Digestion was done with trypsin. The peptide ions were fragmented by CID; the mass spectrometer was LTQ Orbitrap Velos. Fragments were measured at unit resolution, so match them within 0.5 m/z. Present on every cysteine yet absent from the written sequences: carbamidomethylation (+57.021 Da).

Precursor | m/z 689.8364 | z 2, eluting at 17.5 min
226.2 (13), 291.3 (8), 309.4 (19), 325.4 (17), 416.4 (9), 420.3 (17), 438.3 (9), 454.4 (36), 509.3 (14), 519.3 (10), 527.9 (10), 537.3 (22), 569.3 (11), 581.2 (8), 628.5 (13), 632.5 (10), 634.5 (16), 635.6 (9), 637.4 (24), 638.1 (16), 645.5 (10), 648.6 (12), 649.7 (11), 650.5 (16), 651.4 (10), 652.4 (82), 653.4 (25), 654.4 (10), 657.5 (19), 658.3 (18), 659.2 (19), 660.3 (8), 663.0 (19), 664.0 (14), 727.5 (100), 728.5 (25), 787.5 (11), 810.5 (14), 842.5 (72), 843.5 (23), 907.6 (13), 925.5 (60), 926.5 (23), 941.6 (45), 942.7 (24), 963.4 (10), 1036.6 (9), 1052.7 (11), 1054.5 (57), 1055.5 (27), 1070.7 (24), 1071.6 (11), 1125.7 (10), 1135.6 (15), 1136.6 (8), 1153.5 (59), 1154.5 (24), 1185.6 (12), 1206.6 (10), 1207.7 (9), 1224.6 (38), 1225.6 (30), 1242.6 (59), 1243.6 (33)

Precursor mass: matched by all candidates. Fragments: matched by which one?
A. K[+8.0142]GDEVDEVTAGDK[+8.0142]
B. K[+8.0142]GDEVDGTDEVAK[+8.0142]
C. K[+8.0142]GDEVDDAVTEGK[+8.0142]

B = K[+8.0142]GDEVDGTDEVAK[+8.0142].

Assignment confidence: 99%
Peak identities: 226.2 (y2), 291.3 (b3-H2O), 309.4 (b3), 325.4 (y3), 420.3 (b4-H2O), 438.3 (b4), 454.4 (y4), 509.3 (a5), 519.3 (b5-H2O), 537.3 (b5), 569.3 (y5), 652.4 (b6), 727.5 (y7), 728.5 (y7 iso1), 810.5 (b8), 842.5 (y8), 843.5 (y8 iso1), 925.5 (b9), 926.5 (b9 iso1), 941.6 (y9), 942.7 (y9 iso1), 1036.6 (b10-H2O), 1054.5 (b10), 1055.5 (b10 iso1), 1070.7 (y10), 1071.6 (y10 iso1), 1125.7 (a11), 1135.6 (b11-H2O), 1136.6 (b11-H2O iso1), 1153.5 (b11), 1154.5 (b11 iso1), 1185.6 (y11), 1206.6 (b12-H2O), 1207.7 (b12-H2O iso1), 1224.6 (b12), 1242.6 (y12), 1243.6 (y12 iso1)